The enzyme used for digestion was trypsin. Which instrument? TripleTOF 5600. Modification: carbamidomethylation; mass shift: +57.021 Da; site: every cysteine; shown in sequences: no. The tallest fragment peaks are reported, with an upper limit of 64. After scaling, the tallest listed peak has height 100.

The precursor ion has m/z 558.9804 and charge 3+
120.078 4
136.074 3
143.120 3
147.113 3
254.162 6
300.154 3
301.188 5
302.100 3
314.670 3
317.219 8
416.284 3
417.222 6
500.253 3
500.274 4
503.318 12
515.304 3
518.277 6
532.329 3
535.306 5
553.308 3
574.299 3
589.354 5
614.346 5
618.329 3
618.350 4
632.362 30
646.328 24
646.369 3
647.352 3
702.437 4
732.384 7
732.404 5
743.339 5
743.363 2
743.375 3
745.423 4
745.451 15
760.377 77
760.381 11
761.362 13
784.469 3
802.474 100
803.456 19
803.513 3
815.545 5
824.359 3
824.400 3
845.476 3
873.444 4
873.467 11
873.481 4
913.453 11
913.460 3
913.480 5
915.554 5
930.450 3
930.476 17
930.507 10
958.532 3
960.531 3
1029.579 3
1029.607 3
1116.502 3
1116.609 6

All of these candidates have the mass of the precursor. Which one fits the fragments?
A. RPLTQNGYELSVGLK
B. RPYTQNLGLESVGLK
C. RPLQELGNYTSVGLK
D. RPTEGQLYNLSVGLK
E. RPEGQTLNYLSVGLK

B, that is, RPYTQNLGLESVGLK.

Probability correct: 99%
Marked peaks:
136.074	Y immonium
147.113	y1
254.162	b2
300.154	internal GLE
314.670	b5-H2O++
317.219	y3
416.284	y4
417.222	b3
500.253	b4-H2O
503.318	y5
515.304	y10++
518.277	b4
553.308	prec-NH3+++
614.346	y6-H2O
632.362	y6
646.328	b5
732.384	a6
743.339	b6-NH3
745.451	y7
760.377	b6
784.469	y8-H2O
802.474	y8
873.467	b7
913.453	b8-NH3
915.554	y9
930.476	b8
1029.607	y10